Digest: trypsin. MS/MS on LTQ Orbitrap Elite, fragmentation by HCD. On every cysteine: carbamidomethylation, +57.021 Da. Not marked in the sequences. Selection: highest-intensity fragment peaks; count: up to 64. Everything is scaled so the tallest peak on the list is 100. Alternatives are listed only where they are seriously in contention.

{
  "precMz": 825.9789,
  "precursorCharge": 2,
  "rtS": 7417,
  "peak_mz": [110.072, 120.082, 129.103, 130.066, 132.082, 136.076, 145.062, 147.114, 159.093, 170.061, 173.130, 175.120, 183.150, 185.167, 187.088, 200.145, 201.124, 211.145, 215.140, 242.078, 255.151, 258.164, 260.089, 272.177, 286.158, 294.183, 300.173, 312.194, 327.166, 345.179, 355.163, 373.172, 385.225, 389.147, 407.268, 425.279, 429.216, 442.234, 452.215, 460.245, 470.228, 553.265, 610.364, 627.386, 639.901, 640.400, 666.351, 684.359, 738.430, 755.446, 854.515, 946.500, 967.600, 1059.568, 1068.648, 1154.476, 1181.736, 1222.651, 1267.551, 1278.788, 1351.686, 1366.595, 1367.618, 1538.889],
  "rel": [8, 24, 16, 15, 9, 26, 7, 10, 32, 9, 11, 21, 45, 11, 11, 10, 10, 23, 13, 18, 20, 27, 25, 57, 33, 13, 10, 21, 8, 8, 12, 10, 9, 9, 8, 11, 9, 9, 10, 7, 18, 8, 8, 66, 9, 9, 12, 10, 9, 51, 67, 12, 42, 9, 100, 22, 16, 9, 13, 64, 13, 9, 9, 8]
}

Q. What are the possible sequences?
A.
1. IN[Deamidated]GSPITLVQPEILR 0.98

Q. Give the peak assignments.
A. 175.120 y1, 627.386 y5, 755.446 y6, 854.515 y7, 967.600 y8, 1068.648 y9, 1181.736 y10, 1278.788 y11, 639.901 y11^2, 373.172 b4, 470.228 b5, 684.359 b7, 610.364 y5-NH3, 355.163 b4-H2O, 452.215 b5-H2O, 666.351 b7-H2O, 201.124 a2, 345.179 a4, 442.234 a5, 145.062 GS internal, 183.150 PI-CO internal, 211.145 PI internal, 215.140 IT internal, 242.078 N[Deamidated]GS-H2O internal, 260.089 N[Deamidated]GS internal, 294.183 PIT-H2O internal, 312.194 PIT internal, 425.279 PITL internal, 640.400 y11^2+i